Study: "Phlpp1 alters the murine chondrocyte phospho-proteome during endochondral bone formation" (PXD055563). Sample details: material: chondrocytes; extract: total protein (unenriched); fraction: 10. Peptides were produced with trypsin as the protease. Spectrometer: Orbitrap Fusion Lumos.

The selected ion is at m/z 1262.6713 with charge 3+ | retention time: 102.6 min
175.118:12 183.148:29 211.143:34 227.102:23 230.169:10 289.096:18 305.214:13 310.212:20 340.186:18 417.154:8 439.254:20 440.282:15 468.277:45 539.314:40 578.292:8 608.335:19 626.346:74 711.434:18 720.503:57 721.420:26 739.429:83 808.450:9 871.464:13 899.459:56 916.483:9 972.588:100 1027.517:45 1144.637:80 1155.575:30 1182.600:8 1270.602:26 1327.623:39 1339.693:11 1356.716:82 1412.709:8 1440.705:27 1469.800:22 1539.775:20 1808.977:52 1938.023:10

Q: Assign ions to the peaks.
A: 175.118 -> y_1 | 720.503 -> y_3 | 972.588 -> y_5 | 1144.637 -> y_7 | 1356.716 -> y_9 | 1469.800 -> y_10 | 1808.977 -> y_13 | 1938.023 -> y_14 | 468.277 -> b_1 | 539.314 -> b_2 | 626.346 -> b_3 | 739.429 -> b_4 | 899.459 -> b_5 | 1027.517 -> b_6 | 1155.575 -> b_7 | 1270.602 -> b_8 | 1327.623 -> b_9 | 1440.705 -> b_10 | 1539.775 -> b_11 | 1339.693 -> y_9-NH3 | 608.335 -> b_3-H2O | 721.420 -> b_4-H2O | 440.282 -> a_1 | 711.434 -> a_4 | 871.464 -> a_5 | 1412.709 -> a_10 | 183.148 -> int(PI-CO) | 211.143 -> int(PI) | 227.102 -> int(EP) | 289.096 -> int(C[Carbamidomethyl]Q) | 310.212 -> int(IVP) | 340.186 -> int(PEI) | 417.154 -> int(C[Carbamidomethyl]QQ) | 439.254 -> int(PIVE) | 305.214 -> intact tag

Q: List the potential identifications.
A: [TMTpro]-YASIC[Carbamidomethyl]QQN[Deamidated]GIVPIVEPEILPDGDHDLK[TMTpro]R (very strong)

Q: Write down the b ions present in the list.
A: b1, b2, b3, b4, b5, b6, b7, b8, b9, b10 and b11.

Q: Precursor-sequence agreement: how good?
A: The error is -0.9 ppm, given a calculated m/z of 1262.6724.

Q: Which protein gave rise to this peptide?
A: Fructose-bisphosphate aldolase C (Aldoc, P05063), residues 174 to 201 (other genes whose proteins hold it: 1).

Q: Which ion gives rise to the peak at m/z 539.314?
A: m/z: 539.314 | Ion: b_2 | Description: the first 2 residues (YA), charge 1+